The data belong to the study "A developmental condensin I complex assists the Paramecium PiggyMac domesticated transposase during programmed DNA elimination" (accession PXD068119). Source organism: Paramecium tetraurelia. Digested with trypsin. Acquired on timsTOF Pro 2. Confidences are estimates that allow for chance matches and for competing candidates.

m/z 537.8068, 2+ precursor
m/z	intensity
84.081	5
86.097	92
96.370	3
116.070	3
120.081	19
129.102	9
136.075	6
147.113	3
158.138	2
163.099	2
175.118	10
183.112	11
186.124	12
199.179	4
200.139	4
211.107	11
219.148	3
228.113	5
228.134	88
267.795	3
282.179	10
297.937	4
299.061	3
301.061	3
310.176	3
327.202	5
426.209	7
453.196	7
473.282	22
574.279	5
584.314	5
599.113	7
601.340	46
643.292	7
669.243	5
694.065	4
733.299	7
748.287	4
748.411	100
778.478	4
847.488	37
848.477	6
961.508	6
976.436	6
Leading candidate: LNVFQANLR - near certain, 99%
Modified residues: none | Formula: C48H79N15O13 | Theoretical neutral mass: 1073.5982 Da | Precursor mass error: +0.8 ppm | Explained intensity: 66% | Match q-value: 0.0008 | Residues the ladder does not order: L1-N2, A6-L8
Fragment assignments: {"imm. L/I": 86.10, "imm. F": 120.08, "y1": 175.12, "a2": 200.14, "b2-NH3": 211.11, "b2": 228.13, "b3-NH3": 310.18, "b3": 327.20, "y4": 473.28, "b5-H2O": 584.31, "y5": 601.34, "y6": 748.41}